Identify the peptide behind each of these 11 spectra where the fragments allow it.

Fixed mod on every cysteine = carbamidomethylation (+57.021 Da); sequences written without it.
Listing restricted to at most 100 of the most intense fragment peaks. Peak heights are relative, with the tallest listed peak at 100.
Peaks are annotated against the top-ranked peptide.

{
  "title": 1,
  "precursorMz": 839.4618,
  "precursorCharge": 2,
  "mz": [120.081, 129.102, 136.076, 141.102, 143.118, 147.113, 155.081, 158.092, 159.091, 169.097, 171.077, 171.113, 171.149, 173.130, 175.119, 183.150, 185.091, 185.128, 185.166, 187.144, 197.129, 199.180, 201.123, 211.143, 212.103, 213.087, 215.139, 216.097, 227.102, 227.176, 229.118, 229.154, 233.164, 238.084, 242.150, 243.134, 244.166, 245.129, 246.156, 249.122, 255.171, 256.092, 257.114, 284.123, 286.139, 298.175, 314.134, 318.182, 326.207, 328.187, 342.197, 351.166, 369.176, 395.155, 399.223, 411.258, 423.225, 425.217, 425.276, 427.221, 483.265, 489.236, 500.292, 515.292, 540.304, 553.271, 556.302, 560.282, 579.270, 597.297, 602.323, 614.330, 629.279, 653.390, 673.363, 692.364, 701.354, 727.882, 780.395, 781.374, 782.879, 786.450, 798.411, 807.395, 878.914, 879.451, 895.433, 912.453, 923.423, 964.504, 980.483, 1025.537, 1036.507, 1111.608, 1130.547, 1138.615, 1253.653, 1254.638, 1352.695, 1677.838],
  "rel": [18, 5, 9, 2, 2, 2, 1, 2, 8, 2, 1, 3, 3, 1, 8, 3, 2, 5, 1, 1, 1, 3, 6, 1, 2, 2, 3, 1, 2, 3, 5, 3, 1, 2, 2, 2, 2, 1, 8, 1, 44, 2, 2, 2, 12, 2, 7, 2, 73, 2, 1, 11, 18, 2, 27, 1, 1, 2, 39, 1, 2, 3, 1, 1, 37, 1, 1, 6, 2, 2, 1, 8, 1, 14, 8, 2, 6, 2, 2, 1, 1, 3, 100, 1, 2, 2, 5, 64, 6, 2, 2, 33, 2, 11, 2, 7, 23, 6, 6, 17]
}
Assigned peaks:
141.102 → int. PA-CO
143.118 → int. AV-CO
158.092 → y1-NH3
169.097 → int. PA
171.113 → int. AV
175.119 → y1
185.091 → int. PS
185.128 → int. LA
201.123 → int. DL-CO
212.103 → int. NP
227.176 → a2
229.118 → int. DL
246.156 → y2
255.171 → b2
286.139 → int. AVD
326.207 → b3
328.187 → int. VDL
369.176 → int. PAAE
399.223 → int. LAVD
425.276 → b4
540.304 → b5
597.297 → y6-NH3
614.330 → y6
653.390 → b6
701.354 → y7
780.395 → y8-H2O
798.411 → y8
895.433 → y9-NH3
912.453 → y9
1025.537 → y10
1138.615 → y11
1253.653 → y12
Leading candidate: (ac)-VLAVDLLNPSPAAEAR
Chance of being right: 0.99
Next best: none
Modified residues: acetylation on the N-terminus
Calculated monoisotopic mass: 1676.9097 Da
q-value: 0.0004
Taxon: Sordaria macrospora

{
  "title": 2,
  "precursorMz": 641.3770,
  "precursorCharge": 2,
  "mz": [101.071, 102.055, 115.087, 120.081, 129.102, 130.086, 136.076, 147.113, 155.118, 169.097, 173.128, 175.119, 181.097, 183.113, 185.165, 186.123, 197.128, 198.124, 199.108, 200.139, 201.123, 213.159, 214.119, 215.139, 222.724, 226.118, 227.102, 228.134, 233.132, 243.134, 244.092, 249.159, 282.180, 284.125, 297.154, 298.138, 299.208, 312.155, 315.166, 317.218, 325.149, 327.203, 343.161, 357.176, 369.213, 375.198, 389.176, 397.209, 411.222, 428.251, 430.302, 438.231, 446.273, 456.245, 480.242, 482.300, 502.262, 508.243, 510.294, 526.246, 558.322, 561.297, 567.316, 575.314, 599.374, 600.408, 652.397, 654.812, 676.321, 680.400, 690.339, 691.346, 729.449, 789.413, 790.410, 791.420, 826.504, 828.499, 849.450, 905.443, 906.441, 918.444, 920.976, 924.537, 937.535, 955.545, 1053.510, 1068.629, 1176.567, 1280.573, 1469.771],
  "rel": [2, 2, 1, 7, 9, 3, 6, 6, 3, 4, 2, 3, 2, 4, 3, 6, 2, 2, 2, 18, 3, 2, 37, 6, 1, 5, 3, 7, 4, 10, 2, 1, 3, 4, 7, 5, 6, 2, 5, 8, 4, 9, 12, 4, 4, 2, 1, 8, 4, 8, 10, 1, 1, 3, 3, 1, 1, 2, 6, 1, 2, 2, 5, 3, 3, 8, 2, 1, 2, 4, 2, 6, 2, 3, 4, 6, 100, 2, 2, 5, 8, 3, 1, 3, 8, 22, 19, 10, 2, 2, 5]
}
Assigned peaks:
102.055 → immonium E
129.102 → y1-H2O
130.086 → y1-NH3
147.113 → y1
185.165 → int. VL-CO
186.123 → a3
199.108 → int. EP-CO
213.159 → int. VL
214.119 → b3
215.139 → int. LE-CO
227.102 → int. EP
243.134 → int. LE
284.125 → int. PEG
299.208 → y3-H2O
317.218 → y3
327.203 → b4
397.209 → int. PEGI
428.251 → a5
430.302 → y4
438.231 → b5-H2O
456.245 → b5
510.294 → int. PEGII
567.316 → int. PEGIIG
600.408 → y6
729.449 → y7
826.504 → y8
937.535 → y9-H2O
955.545 → y9
1068.629 → y10
Leading candidate: GGVLEPEGIIGIK
Chance of being right: 0.99
Next best: none
Modified residues: none
Calculated monoisotopic mass: 1280.7340 Da
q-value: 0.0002
Taxon: Sordaria macrospora

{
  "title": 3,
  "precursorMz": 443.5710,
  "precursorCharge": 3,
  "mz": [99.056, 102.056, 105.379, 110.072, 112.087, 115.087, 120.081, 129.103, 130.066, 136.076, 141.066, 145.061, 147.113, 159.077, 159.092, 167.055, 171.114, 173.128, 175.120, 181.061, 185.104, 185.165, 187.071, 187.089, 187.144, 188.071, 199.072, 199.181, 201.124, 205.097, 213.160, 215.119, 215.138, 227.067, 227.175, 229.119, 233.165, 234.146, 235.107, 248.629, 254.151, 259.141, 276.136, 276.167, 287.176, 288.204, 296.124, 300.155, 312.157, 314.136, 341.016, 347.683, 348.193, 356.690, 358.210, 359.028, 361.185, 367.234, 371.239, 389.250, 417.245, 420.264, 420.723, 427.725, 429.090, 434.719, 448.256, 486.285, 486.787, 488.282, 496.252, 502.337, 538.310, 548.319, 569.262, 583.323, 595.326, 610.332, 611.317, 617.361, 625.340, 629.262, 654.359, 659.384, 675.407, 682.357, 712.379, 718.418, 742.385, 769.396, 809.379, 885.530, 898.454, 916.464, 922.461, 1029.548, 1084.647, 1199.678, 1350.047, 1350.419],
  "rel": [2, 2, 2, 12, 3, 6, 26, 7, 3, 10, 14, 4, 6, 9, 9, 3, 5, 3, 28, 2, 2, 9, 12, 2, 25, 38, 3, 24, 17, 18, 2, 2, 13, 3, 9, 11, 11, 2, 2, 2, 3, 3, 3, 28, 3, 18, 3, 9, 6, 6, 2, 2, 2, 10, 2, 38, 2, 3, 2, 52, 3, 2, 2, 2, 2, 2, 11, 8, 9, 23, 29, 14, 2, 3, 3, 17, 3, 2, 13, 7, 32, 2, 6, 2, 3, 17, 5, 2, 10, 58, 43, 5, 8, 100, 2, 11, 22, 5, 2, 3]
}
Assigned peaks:
102.056 → immonium E
110.072 → immonium H
112.087 → immonium R-NH3
120.081 → immonium F
159.077 → a2
175.120 → y1
187.071 → b2
288.204 → y2
300.155 → b3
347.683 → y6-H2O(2+)
356.690 → y6(2+)
417.245 → y3
488.282 → y4
625.340 → y5
712.379 → y6
769.396 → y7
898.454 → y8-H2O
916.464 → y8
1029.548 → y9
Leading candidate: ADLIFGSHAELR
Chance of being right: 0.99
Next best: none
Modified residues: none
Calculated monoisotopic mass: 1327.6884 Da
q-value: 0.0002
Taxon: Sordaria macrospora

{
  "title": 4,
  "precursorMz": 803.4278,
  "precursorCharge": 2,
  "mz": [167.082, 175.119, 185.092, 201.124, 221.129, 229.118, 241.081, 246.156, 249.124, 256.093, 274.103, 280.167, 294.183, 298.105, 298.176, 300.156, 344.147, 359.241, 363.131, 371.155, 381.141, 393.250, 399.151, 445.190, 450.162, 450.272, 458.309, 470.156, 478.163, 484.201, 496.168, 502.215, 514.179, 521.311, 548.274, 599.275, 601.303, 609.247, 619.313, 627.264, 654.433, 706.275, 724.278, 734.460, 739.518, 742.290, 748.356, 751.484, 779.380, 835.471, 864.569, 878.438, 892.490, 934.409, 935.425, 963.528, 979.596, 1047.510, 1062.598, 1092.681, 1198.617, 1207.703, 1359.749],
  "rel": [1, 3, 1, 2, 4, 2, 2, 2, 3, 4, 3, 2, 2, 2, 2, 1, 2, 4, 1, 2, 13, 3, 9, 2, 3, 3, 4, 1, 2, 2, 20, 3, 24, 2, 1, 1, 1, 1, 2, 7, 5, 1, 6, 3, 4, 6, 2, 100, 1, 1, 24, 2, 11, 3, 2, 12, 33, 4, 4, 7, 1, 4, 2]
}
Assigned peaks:
175.119 → y1
201.124 → int. DL-CO
229.118 → int. DL
241.081 → b2
246.156 → y2
256.093 → int. GTD-H2O
274.103 → int. GTD
294.183 → int. PPV
298.105 → b3
344.147 → int. DLD
359.241 → y3
371.155 → a4
381.141 → b4-H2O
393.250 → int. PPVV
399.151 → b4
445.190 → int. TDLD
458.309 → y4
496.168 → b5-H2O
514.179 → b5
609.247 → b6-H2O
627.264 → b6
654.433 → y6
724.278 → b7-H2O
734.460 → y7-NH3
742.290 → b7
751.484 → y7
864.569 → y8
934.409 → b9-H2O
979.596 → y9
1092.681 → y10
1207.703 → y11
Leading candidate: (pyro)-QEGTDLDLPPVVLAR
Chance of being right: 0.99
Next best: none
Modified residues: cyclisation to pyroglutamate on the N-terminus
Calculated monoisotopic mass: 1604.8410 Da
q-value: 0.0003
Taxon: Sordaria macrospora

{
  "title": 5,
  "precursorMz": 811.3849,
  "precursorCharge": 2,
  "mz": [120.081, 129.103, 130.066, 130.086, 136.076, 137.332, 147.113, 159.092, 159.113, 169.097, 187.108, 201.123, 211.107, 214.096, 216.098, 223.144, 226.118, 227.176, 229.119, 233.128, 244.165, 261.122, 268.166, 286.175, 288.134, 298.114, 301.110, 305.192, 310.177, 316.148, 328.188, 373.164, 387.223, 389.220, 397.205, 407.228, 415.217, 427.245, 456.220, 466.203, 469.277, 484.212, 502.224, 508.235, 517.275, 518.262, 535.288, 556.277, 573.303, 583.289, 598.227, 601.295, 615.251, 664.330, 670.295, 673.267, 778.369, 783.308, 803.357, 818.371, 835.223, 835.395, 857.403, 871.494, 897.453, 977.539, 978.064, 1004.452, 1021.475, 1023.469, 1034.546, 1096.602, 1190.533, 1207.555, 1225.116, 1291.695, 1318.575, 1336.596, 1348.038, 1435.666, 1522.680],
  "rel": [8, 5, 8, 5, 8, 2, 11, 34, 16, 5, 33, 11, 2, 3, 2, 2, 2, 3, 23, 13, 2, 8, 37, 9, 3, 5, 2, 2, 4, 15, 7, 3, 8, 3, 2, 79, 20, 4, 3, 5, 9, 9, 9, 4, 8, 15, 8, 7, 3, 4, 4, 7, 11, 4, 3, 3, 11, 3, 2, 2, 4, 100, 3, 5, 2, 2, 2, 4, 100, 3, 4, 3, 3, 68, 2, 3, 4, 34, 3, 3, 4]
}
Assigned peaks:
129.103 → y1-H2O
130.086 → y1-NH3
136.076 → immonium Y
147.113 → y1
159.092 → immonium W
159.113 → a2
169.097 → b2-H2O
187.108 → b2
201.123 → int. VE-CO
211.107 → int. VE-H2O
226.118 → int. QP
229.119 → int. VE
233.128 → int. PY-CO
261.122 → int. PY
268.166 → b3-H2O
286.175 → b3
310.177 → y2
316.148 → int. SVE
373.164 → int. WW
387.223 → a4
389.220 → y3-H2O
397.205 → b4-H2O
407.228 → y3
415.217 → b4
517.275 → y4-H2O
518.262 → y4-NH3
535.288 → y4
573.303 → a5
583.289 → b5-H2O
601.295 → b5
664.330 → y5
778.369 → y6
818.371 → y7-NH3
835.395 → y7
1004.452 → y8-NH3
1021.475 → y8
1190.533 → y9-NH3
1207.555 → y9
1318.575 → y10-H2O
1336.596 → y10
1435.666 → y11
Leading candidate: VSVEWWGNEQPYK
Chance of being right: 0.99
Next best: none
Modified residues: none
Calculated monoisotopic mass: 1620.7573 Da
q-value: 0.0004
Taxon: Sordaria macrospora

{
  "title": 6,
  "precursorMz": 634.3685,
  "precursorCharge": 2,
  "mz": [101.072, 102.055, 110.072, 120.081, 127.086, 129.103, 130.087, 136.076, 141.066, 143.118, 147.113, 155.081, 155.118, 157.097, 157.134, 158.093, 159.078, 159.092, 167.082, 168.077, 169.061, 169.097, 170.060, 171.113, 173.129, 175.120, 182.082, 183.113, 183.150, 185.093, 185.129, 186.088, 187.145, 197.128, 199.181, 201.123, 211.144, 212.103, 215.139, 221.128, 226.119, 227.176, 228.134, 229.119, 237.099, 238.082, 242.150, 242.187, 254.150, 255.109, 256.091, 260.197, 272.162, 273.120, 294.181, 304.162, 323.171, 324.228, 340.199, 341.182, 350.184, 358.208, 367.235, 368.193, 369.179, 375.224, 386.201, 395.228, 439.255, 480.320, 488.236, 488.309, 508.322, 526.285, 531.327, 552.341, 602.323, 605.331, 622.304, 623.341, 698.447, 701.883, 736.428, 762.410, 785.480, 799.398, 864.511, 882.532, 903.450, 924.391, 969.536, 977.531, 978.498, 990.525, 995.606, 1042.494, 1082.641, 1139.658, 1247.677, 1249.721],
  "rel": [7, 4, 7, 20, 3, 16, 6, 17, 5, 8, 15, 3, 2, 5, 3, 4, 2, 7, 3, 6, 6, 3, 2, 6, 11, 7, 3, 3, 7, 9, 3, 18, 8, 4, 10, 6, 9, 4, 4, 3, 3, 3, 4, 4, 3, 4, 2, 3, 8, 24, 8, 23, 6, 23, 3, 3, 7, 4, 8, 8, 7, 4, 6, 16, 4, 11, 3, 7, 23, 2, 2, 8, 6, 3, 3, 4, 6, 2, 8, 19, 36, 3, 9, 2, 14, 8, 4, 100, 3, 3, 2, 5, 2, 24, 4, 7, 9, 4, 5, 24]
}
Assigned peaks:
101.072 → a1
129.103 → y1-H2O
130.087 → y1-NH3
147.113 → y1
157.097 → int. PS-CO
158.093 → a2
167.082 → int. PS-H2O
168.077 → b2-H2O
169.061 → b2-NH3
173.129 → int. SL-CO
183.113 → int. SL-H2O
183.150 → int. LP-CO
185.093 → int. PS
186.088 → b2
199.181 → int. LL-CO
201.123 → int. SL
211.144 → int. LP
227.176 → int. LL
229.119 → int. LD
242.187 → y2-H2O
255.109 → b3-H2O
256.091 → b3-NH3
260.197 → y2
273.120 → b3
324.228 → int. PLL
358.208 → a4
368.193 → b4-H2O
369.179 → b4-NH3
375.224 → y3
386.201 → b4
395.228 → int. LPSP
439.255 → int. PLLD
488.309 → y4
552.341 → int. PLLDI
623.341 → int. PSPLLD
698.447 → y6
762.410 → b8-H2O
785.480 → y7
864.511 → y8-H2O
882.532 → y8
990.525 → b10-H2O
995.606 → y9
1082.641 → y10
1139.658 → y11
Leading candidate: QGSLPSPLLDIK
Chance of being right: 0.99
Next best: none
Modified residues: none
Calculated monoisotopic mass: 1266.7184 Da
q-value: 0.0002
Taxon: Sordaria macrospora

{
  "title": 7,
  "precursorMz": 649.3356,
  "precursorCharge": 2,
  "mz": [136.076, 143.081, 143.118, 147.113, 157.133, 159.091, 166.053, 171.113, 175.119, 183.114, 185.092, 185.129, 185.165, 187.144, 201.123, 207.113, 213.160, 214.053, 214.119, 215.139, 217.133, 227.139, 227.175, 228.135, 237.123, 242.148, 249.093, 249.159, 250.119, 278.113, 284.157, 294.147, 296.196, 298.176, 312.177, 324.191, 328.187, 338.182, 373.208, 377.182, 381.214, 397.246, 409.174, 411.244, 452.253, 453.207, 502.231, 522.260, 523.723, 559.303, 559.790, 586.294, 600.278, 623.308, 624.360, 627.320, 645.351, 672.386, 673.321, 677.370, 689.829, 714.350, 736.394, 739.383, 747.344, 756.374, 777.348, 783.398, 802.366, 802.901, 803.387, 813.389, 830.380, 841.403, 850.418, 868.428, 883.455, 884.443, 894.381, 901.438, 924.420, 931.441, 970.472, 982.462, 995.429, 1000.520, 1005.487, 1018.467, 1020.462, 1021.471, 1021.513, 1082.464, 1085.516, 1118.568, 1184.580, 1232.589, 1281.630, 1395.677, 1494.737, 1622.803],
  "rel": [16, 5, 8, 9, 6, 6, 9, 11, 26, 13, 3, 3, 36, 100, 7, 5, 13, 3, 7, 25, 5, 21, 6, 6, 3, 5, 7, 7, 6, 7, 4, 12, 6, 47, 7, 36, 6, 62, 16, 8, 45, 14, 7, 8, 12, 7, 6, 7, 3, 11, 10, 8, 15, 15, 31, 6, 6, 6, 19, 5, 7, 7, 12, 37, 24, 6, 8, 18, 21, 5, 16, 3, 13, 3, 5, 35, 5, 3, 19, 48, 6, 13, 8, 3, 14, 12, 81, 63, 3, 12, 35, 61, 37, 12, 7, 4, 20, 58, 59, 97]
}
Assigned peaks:
147.113 → y1
185.165 → a2
213.160 → b2
294.147 → y2
328.187 → b3
409.174 → y3
522.260 → y4
623.308 → y5
736.394 → y6
883.455 → y7
1021.513 → y9-CH4SO
1085.516 → y9
1184.580 → y10
Leading candidate: IVDSFITLDM(ox)K
Chance of being right: 0.90
Next best: none
Modified residues: oxidation on M10
Calculated monoisotopic mass: 1296.6635 Da
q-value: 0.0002
Taxon: Sordaria macrospora

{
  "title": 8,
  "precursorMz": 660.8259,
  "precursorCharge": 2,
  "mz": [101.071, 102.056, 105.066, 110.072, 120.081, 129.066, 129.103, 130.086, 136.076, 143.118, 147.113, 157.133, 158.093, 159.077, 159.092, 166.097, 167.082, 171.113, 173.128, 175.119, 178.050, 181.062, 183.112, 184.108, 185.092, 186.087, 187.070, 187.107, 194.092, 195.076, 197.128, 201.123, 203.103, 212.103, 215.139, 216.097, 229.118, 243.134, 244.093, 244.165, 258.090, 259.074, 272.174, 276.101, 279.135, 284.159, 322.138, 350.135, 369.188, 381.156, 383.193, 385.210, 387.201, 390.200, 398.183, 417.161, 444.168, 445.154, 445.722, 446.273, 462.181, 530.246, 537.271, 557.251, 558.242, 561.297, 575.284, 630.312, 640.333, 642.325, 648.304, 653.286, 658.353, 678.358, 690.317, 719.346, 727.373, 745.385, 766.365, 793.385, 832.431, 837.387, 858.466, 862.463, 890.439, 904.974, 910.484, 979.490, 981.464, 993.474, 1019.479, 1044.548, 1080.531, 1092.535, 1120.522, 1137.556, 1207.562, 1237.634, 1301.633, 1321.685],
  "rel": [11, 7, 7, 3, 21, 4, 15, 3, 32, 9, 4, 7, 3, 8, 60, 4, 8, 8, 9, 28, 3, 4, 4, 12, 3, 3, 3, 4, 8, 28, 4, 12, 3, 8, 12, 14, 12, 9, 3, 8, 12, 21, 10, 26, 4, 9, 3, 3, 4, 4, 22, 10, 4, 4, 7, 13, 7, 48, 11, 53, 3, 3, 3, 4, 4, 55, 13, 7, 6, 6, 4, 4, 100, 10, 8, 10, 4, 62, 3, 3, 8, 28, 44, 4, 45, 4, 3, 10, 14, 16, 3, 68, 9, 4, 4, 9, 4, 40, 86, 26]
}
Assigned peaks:
101.071 → immonium Q
120.081 → immonium F
158.093 → y1-NH3
175.119 → y1
201.123 → a2
229.118 → b2
385.210 → b4
575.284 → y5
690.317 → y6
837.387 → y7
993.474 → y9
1092.535 → y10
1207.562 → y11
Leading candidate: IDVGVFDQGQSR
Chance of being right: 0.90
Next best: none
Modified residues: none
Calculated monoisotopic mass: 1319.6470 Da
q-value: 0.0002
Taxon: Sordaria macrospora

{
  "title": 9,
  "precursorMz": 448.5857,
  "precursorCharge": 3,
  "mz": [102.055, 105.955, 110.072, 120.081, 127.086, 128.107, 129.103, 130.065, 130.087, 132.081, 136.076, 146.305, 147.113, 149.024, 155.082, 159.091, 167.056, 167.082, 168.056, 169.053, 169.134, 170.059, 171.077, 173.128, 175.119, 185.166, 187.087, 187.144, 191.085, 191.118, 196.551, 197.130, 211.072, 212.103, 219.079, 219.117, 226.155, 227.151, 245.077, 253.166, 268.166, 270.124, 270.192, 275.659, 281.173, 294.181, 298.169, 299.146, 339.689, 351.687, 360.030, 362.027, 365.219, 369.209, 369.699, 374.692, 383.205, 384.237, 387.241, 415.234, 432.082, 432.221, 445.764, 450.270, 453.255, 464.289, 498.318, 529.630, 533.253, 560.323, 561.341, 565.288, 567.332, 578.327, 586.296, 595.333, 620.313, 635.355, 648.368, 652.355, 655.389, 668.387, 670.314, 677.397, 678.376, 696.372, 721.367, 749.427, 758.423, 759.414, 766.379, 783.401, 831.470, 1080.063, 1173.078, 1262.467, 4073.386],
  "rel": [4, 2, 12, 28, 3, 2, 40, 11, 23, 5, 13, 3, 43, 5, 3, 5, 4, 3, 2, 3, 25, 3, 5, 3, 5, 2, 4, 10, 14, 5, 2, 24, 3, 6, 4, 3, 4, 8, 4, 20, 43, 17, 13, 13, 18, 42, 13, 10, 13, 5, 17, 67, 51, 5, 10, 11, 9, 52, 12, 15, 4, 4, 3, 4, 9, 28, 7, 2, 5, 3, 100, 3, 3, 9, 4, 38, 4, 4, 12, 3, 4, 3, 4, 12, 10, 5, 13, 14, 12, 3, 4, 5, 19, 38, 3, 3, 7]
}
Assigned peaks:
120.081 → immonium F
127.086 → b2-NH3(2+)
129.103 → y1-H2O
130.087 → y1-NH3
147.113 → y1
169.134 → int. PV-CO
197.130 → int. PV
212.103 → int. NP
253.166 → b2-NH3
268.166 → int. PVA
270.192 → b2
281.173 → y5(2+)
294.181 → y2
298.169 → b5(2+)
339.689 → b6-H2O(2+)
365.219 → y3
383.205 → b7-H2O(2+)
384.237 → b3
415.234 → int. PVAF
432.221 → b8-NH3(2+)
464.289 → y4
561.341 → y5
567.332 → a5
595.333 → b5
648.368 → y6
668.387 → a6
678.376 → b6-H2O
696.372 → b6
749.427 → y7
766.379 → b7-NH3
783.401 → b7
Leading candidate: IRNPNTSPVAFK
Chance of being right: 0.99
Next best: none
Modified residues: none
Calculated monoisotopic mass: 1342.7357 Da
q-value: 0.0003
Taxon: Sordaria macrospora

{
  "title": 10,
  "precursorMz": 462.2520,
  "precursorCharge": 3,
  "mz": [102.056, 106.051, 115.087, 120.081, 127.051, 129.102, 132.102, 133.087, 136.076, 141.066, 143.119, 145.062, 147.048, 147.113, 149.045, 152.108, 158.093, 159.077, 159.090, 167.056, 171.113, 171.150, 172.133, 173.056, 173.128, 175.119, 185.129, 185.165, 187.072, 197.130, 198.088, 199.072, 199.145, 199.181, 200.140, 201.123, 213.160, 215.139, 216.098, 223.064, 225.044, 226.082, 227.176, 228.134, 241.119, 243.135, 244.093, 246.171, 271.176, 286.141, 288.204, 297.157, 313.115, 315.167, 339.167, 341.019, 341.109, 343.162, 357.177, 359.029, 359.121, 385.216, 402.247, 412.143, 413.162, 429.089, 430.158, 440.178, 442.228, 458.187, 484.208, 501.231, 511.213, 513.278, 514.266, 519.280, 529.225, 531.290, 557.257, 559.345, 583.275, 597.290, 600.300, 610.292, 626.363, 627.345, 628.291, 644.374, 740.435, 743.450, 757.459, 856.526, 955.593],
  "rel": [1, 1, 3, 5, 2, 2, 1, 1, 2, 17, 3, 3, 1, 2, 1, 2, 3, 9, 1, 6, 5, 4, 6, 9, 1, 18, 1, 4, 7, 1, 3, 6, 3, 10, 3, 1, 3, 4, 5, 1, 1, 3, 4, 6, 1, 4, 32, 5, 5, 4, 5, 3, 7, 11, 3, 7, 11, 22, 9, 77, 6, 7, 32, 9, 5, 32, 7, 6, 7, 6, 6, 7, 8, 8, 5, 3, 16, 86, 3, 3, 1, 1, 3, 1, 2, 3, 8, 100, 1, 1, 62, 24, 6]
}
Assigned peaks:
102.056 → immonium E
129.102 → y1-H2O
145.062 → a2
147.113 → y1
152.108 → y2(2+)
173.056 → b2
341.109 → b4-H2O
359.121 → b4
501.231 → a6
511.213 → b6-H2O
529.225 → b6
600.300 → a7
610.292 → b7-H2O
626.363 → y13-H2O(2+)
628.291 → b7
740.435 → y7-NH3
757.459 → y7
856.526 → y8
Leading candidate: DGEGLGVGVLQGRK
Chance of being right: 0.15
Next best: DGEGLVGGVLQGRK - 0.15; something unlisted - 0.70
The order of two neighbouring residues is in doubt.

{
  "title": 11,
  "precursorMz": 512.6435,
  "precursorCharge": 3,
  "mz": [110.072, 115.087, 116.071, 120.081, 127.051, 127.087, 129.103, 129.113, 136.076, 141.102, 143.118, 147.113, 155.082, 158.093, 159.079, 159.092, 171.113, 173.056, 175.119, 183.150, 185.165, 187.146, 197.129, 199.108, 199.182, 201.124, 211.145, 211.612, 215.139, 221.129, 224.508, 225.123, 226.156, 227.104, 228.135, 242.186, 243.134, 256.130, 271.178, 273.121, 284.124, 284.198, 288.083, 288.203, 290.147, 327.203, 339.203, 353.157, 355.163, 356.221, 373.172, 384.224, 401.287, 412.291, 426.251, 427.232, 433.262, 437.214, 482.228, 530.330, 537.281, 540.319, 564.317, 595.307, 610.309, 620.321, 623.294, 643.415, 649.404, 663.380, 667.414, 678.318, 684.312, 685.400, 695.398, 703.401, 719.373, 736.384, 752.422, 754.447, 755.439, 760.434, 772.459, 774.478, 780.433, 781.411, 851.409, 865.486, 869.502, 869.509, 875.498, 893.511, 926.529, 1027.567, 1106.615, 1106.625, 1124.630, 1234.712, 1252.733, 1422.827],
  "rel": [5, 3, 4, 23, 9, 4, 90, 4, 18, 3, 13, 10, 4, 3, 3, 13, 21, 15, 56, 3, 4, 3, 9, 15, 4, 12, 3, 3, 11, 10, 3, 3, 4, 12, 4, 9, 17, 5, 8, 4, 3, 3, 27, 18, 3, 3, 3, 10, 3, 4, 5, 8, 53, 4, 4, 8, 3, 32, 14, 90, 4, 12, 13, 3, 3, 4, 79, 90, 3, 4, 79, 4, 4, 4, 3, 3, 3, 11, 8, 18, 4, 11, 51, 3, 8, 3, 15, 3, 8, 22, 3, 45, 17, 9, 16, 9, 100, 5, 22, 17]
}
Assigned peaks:
127.087 → int. GP-CO
129.113 → immonium R
143.118 → a2
155.082 → int. GP
158.093 → y1-NH3
171.113 → b2
175.119 → y1
199.108 → int. PT
215.139 → int. EL-CO
225.123 → int. EL-H2O
226.156 → int. KP
227.104 → int. PE
242.186 → int. LK
243.134 → int. EL
256.130 → int. PTG
271.178 → y2-NH3
284.124 → int. GPE
284.198 → b3
288.203 → y2
327.203 → int. KPT
384.224 → int. KPTG
401.287 → y3
412.291 → b4
426.251 → y7-H2O(2+)
482.228 → int. PTGPE
530.330 → y4
595.307 → int. PTGPEL
643.415 → y5
649.404 → b7-H2O
667.414 → b7
695.398 → int. PELELI
703.401 → y13-NH3(2+)
754.447 → y6-H2O
755.439 → y6-NH3
772.459 → y6
869.509 → y7
875.498 → b9-H2O
893.511 → b9
926.529 → y8
1027.567 → y9
1106.625 → y10-H2O
1124.630 → y10
1234.712 → y11-H2O
1252.733 → y11
1422.827 → y13
Leading candidate: LGLKPTGPELELIR
Chance of being right: 0.99
Next best: none
Modified residues: none
Calculated monoisotopic mass: 1534.9083 Da
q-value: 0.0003
Taxon: Sordaria macrospora

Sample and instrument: Origin (species): Sordaria macrospora. The digest was prepared with trypsin. Tandem mass spectra were obtained on Q Exactive HF. The software merged each recognised isotope cluster into one peak at charge 1.